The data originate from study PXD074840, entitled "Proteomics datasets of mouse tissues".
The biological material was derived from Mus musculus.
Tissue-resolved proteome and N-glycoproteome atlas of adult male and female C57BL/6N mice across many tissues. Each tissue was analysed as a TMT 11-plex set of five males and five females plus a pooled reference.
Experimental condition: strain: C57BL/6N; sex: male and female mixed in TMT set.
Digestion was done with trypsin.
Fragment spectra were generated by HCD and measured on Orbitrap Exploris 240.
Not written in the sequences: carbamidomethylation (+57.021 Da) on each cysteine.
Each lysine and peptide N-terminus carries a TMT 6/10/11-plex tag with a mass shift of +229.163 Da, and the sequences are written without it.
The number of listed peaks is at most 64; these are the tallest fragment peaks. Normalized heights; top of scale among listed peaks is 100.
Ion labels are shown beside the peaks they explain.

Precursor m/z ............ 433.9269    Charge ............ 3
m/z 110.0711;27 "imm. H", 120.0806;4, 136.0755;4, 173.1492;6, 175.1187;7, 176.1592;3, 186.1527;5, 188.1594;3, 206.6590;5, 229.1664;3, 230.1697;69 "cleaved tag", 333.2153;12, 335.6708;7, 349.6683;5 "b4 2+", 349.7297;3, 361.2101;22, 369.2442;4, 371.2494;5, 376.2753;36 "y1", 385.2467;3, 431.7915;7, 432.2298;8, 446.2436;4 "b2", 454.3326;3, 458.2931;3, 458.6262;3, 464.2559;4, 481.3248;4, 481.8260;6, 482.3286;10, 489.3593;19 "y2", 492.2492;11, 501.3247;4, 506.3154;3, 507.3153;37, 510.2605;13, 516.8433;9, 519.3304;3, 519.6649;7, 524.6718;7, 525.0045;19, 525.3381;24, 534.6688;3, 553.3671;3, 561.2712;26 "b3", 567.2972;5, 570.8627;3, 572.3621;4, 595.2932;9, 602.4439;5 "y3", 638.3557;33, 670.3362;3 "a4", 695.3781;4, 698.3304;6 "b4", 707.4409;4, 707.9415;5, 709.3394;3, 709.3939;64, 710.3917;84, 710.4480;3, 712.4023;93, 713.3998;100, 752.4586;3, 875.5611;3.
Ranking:
- TDDHIIK (prob. 90%)
PTMs: only the fixed ones
Share of listed intensity explained: 22%
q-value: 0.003
Source protein: All-trans-retinol dehydrogenase [NAD(+)] ADH7 (Adh7, Q64437)
Residues the ladder does not order: T1-D2